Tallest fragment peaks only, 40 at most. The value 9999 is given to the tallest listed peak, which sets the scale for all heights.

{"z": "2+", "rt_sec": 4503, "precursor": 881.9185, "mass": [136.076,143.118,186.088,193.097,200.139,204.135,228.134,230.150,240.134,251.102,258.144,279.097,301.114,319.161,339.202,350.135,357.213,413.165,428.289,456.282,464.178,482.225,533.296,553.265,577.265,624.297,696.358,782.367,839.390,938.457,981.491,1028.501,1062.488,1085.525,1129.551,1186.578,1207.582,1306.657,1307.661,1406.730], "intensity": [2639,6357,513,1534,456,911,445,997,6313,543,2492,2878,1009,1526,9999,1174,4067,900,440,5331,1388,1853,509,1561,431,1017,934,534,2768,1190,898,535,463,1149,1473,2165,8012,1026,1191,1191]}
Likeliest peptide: YDANITFVSQAAYDK(cam)
Est. probability: 50%
Competing matches: YDANITFVSQAAYD(cam)K (20%)
Localization is not certain.
Precursor neutral mass: 1761.822 Da
What each peak is (best match): y1 +K(cam) = 204.14 | y2 +D = 319.16 | y3 +Y = 482.23 | y4 +A = 553.27 | y5 +A = 624.30 | y7 +SQ = 839.39 | y8 +V = 938.46 | y9 +F = 1085.53 | y10 +T = 1186.58 | b2 +YD = 279.10 | b3 +A = 350.14 | b4 +N = 464.18 | b5 +I = 577.27 | a2 = 251.10 | DAN internal = 301.11 | immonium Y = 136.08

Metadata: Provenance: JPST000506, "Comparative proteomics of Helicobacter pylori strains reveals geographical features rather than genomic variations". The proteins had been digested by trypsin.